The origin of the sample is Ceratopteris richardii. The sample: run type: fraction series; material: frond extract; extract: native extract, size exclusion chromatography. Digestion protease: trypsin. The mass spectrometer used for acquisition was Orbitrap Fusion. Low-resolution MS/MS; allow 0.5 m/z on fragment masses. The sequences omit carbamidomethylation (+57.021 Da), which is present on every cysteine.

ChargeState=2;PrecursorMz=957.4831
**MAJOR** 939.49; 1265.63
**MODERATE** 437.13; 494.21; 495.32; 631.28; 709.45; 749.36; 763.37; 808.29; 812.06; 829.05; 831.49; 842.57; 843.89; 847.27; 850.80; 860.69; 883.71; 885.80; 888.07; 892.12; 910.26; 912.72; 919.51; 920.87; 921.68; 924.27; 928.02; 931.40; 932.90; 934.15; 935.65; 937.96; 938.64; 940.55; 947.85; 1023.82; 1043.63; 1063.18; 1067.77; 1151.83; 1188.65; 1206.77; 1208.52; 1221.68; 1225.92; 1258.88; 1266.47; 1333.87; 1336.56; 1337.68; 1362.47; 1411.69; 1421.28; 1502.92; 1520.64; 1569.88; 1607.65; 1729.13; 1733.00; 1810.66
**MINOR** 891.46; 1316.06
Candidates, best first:
#1 TLYVTAGGGANTVQSPYSK | very strong
Modified residues: none; Molecular formula: C84H132N22O29; Mass error: -0.7 ppm; Share of listed intensity explained: 26%; Bond coverage: 9 of 18; Protein match: Uncharacterized protein (KP509_07G073700, A0A8T2UI81); Location: 142-160; Observed mass: 1912.952 Da; Order not shown by the fragments: T1-T5, G9-A10, N11-T12, P16-K19
Fragment annotation:
y4+	494.21
y4+ isotope	495.32
b6-H2O+	631.28
y6+	709.45
b8+	763.37
y7+	808.29
b10+	891.46
y11+	1151.83
b13-NH3+	1188.65
y12+	1208.52
y13+	1265.63
y13+ isotope	1266.47
b14+	1333.87
y14+	1336.56